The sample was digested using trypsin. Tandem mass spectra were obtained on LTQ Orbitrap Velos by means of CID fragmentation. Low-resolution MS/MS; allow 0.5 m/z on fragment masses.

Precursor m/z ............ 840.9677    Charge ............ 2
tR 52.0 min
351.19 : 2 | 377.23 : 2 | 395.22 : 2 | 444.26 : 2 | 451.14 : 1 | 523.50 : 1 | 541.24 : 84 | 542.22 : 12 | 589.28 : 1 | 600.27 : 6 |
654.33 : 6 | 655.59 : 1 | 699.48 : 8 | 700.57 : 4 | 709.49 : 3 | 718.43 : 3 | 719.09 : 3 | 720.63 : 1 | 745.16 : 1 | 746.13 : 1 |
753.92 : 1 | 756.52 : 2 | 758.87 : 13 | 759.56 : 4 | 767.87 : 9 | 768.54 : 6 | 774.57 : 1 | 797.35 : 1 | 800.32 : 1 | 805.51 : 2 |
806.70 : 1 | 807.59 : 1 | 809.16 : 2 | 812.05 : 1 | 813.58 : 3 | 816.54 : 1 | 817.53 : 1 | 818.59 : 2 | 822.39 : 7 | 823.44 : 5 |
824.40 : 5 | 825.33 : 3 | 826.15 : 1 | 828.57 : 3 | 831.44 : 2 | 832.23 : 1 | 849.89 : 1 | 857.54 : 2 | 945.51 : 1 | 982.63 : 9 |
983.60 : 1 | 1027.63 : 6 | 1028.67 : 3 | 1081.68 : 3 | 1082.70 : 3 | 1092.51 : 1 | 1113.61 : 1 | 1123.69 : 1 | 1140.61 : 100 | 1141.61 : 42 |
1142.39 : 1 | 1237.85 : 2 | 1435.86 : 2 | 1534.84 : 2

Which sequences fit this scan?
RDASAVVGTGLLPPTVQ
Assignment confidence: 99%
Competing matches: none

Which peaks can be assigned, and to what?
444.26 [y4], 541.24 [y5], 542.22 [y5+i], 600.27 [b6], 654.33 [y6], 699.48 [b7], 700.57 [b7+i], 718.43 [b15^2], 756.52 [b8], 758.87 [b16-H2O^2], 767.87 [b16^2 or y7], 857.54 [b9], 982.63 [y10], 983.60 [y10+i], 1027.63 [b11], 1028.67 [b11+i], 1081.68 [y11], 1082.70 [y11+i], 1140.61 [b12], 1141.61 [b12+i], 1237.85 [b13], 1435.86 [b15]